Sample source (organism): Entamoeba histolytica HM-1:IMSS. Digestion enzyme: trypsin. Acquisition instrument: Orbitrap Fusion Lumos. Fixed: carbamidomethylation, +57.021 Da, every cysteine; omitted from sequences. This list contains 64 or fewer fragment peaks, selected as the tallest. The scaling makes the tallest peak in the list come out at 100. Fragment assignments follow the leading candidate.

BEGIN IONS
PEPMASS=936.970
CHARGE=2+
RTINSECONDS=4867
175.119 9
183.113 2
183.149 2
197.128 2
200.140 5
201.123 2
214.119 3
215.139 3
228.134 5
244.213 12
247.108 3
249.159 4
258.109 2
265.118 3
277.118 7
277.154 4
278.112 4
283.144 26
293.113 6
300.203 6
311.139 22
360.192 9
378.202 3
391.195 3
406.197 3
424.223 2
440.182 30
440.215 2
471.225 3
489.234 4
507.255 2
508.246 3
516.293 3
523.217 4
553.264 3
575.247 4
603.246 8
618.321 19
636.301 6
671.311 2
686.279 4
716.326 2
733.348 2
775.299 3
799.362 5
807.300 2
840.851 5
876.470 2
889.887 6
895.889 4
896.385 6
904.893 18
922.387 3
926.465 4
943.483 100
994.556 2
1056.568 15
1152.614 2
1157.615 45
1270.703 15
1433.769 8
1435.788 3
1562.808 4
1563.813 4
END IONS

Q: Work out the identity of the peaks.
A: 175.119 = y1; 391.195 = y3; 618.321 = y5; 733.348 = y6; 943.483 = y8; 1056.568 = y9; 1157.615 = y10; 1270.703 = y11; 1433.769 = y12; 1562.808 = y13; 311.139 = b2; 440.182 = b3; 603.246 = b4; 716.326 = b5; 926.465 = y8-NH3; 799.362 = b6-H2O; 283.144 = a2; 575.247 = a4; 183.113 = int IS-H2O; 197.128 = int IT-H2O; 200.140 = int NI-CO; 201.123 = int IS; 215.139 = int IT; 228.134 = int NI; 249.159 = int YI-CO; 265.118 = int EY-CO; 277.118 = int FE; 277.154 = int YI; 293.113 = int EY; 360.192 = int YIT-H2O; 378.202 = int YIT; 406.197 = int EYI; 440.215 = int PIDN; 553.264 = int FEYI; 1563.813 = y13 M+1

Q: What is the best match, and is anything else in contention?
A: YFEYITIPIDNISER
Probability: 99%
Other contenders: n/a